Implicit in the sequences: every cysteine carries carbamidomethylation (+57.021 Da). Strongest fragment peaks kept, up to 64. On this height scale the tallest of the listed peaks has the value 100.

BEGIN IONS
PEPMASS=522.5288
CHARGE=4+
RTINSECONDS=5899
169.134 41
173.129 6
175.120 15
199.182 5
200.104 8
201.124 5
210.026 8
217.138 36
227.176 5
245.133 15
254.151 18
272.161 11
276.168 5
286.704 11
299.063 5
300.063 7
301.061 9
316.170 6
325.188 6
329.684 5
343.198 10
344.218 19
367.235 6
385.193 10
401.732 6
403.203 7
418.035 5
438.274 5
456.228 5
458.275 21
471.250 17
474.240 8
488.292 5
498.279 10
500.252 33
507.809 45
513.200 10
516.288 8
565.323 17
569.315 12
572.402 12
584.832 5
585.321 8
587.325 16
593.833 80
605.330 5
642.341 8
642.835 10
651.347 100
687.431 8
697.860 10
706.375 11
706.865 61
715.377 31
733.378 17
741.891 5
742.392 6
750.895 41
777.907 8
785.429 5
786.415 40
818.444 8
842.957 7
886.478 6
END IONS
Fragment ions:
- 175.120: y1 +R
- 572.402: y4 +KLR
- 286.704: y4^2
- 687.431: y5 +D
- 344.218: y5^2
- 401.732: y6^2 +D
- 458.275: y7^2 +I
- 507.809: y8^2 +V
- 565.323: y9^2 +D
- 593.833: y10^2 +G
- 651.347: y11^2 +D
- 715.377: y12^2 +Q
- 750.895: y13^2 +A
- 842.957: y15^2 +LA
- 886.478: y16^2 +S
- 245.133: b2 +LM
- 316.170: b3 +A
- 403.203: b4 +S
- 516.288: b5 +L
- 587.325: b6 +A
- 786.415: b8 +AQ
- 785.429: y6-NH3
- 584.832: y10-H2O^2
- 585.321: y10-NH3^2
- 642.341: y11-H2O^2
- 642.835: y11-NH3^2
- 706.375: y12-H2O^2
- 706.865: y12-NH3^2
- 741.891: y13-H2O^2
- 777.907: y14-NH3^2
- 385.193: b4-H2O
- 498.279: b5-H2O
- 569.315: b6-H2O
- 217.138: a2
- 488.292: a5
- 173.129: internal SL-CO
- 200.104: internal AQ
- 201.124: internal SL
- 254.151: internal ASL-H2O
- 272.161: internal ASL
- 343.198: internal ASLA
- 742.392: y13-H2O^2+i
Sequence: LMASLAAQDGDVIDDKLRR
Reliability: 99%
Calculated monoisotopic mass: 2086.0841 Da; Error: +1.0 ppm; Intensity explained: 77%; Bond coverage: 15 of 18

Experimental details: Protease used: trypsin. Instrument for these spectra: Q Exactive.